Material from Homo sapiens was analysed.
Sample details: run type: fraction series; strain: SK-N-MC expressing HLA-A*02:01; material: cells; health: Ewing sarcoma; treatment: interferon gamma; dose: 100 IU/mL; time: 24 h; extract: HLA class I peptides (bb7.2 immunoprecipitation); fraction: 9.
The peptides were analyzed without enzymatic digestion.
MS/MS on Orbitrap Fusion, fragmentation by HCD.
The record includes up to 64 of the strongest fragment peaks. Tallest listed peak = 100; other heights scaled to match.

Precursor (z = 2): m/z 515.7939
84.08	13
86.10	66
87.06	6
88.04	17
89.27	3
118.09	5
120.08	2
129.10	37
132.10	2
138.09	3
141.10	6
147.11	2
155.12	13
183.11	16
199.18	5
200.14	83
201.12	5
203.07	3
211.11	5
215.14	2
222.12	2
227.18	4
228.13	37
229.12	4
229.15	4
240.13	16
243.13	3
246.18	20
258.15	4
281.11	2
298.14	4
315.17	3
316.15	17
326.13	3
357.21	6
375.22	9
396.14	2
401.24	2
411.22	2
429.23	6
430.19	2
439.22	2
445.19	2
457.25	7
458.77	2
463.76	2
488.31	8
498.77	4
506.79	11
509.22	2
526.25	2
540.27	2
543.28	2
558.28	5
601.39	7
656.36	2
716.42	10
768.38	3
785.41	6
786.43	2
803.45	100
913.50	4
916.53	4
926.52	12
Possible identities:
* NLSDLLEKV (0.99)
PTMs: none; Elemental formula: C45H79N11O16; Precursor error: +2.5 ppm; Intensity explained: 83%; Bonds covered: 8 of 8; Protein: Protein O-glucosyltransferase 3 (POGLUT3, Q7Z4H8); Taxon: Homo sapiens; Neutral mass: 1029.573 Da; Residues whose order the peaks leave open: none
What each peak is: 803.45 is y7+ | 200.14 is a2+ | 86.10 is imm(L/I) | 228.13 is b2+ | 246.18 is y2+ | 88.04 is imm(D) | 316.15 is internal-LSD | 240.13 is internal-EK-H2O | 183.11 is internal-LS-H2O | 84.08 is imm(K-NH3) | 506.79 is precursor-H2O++ | 716.42 is y6+ | 375.22 is y3+ | 488.31 is y4+ | 601.39 is y5+ | 457.25 is b8++ | 357.21 is y3-H2O+ | 429.23 is internal-LSDL | 785.41 is b7+ | 87.06 is a1+ | 199.18 is internal-LL-CO | 118.09 is y1+ | 201.12 is internal-LS | 211.11 is b2-NH3+ | 227.18 is internal-LL | 229.12 is internal-DL | 913.50 is b8+ | 258.15 is internal-EK | 229.15 is y2-NH3+ | 916.53 is y8+ | 298.14 is b3-NH3+ | 243.13 is internal-LE | 203.07 is internal-SD | 768.38 is b7-NH3+ | 315.17 is b3+ | 458.77 is y8++ | 656.36 is b6+ | 430.19 is b4+ | 543.28 is b5+ | 215.14 is internal-LE-CO | 526.25 is b5-NH3+ | 786.43 is y7-NH3+